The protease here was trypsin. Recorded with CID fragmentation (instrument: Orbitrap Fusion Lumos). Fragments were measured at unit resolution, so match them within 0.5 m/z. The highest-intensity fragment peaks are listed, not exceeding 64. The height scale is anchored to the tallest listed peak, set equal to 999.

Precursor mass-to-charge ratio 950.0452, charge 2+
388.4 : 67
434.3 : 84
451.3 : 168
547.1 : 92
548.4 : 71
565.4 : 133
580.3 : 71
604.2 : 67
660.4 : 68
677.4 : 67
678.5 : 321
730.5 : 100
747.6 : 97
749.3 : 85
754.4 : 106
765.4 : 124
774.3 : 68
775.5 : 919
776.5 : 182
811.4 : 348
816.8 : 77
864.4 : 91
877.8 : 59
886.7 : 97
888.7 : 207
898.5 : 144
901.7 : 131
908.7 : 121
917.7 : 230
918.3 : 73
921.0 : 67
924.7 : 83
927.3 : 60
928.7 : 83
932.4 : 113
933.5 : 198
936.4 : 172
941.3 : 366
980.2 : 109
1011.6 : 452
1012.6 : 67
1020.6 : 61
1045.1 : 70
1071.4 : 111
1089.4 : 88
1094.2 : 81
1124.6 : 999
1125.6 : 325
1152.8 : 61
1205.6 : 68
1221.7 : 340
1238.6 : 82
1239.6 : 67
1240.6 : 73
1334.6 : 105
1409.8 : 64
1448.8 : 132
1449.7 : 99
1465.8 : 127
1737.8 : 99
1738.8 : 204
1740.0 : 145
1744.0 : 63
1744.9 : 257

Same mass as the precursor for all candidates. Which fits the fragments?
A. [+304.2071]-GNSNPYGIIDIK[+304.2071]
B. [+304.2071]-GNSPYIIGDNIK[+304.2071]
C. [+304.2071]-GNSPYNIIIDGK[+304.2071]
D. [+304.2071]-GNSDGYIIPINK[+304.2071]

D, peptide [+304.2071]-GNSDGYIIPINK[+304.2071].

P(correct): 0.99
Annotated peaks:
| m/z | ion |
|---|---|
| 451.3 | y1 |
| 565.4 | y2 |
| 678.5 | y3 |
| 775.5 | y4 |
| 888.7 | y5 |
| 1221.7 | y8 |
| 898.5 | b6 |
| 1011.6 | b7 |
| 1124.6 | b8 |
| 1334.6 | b10 |
| 1448.8 | b11 |
| 434.3 | y1-17 |
| 548.4 | y2-17 |
| 941.3 | precursor-18^2 |
| 776.5 | y4 M+1 |
| 1012.6 | b7 M+1 |
| 1125.6 | b8 M+1 |
| 1449.7 | b11 M+1 |